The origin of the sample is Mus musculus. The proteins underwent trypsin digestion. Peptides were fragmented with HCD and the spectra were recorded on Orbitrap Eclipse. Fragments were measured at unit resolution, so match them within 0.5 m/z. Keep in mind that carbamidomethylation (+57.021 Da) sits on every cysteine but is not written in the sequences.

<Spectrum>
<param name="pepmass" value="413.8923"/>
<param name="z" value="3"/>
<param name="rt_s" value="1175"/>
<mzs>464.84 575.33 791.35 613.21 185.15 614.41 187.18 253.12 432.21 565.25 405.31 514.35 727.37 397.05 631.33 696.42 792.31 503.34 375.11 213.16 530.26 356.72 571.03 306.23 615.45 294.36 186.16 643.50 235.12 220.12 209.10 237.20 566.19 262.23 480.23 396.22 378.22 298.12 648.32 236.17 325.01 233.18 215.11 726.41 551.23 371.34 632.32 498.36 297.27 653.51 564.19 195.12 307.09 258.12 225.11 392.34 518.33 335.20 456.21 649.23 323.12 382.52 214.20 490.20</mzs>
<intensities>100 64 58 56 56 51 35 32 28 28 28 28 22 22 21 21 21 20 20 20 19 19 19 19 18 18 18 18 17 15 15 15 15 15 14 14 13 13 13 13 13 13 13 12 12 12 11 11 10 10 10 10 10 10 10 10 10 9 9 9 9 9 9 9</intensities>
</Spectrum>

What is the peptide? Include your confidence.
VLVHCQAGISR (confident, 99%)

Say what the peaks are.
a2 at 185.15 | b2-H2O at 195.12 | b2 at 213.16 | b4++ at 225.11 | y2 at 262.23 | y3 at 375.11 | y4 at 432.21 | y8++ at 464.84 | y5 at 503.34 | y9++ at 514.35 | y10++ at 571.03 | y6 at 631.33 | y6 isotope at 632.32 | y7 at 791.35 | y7 isotope at 792.31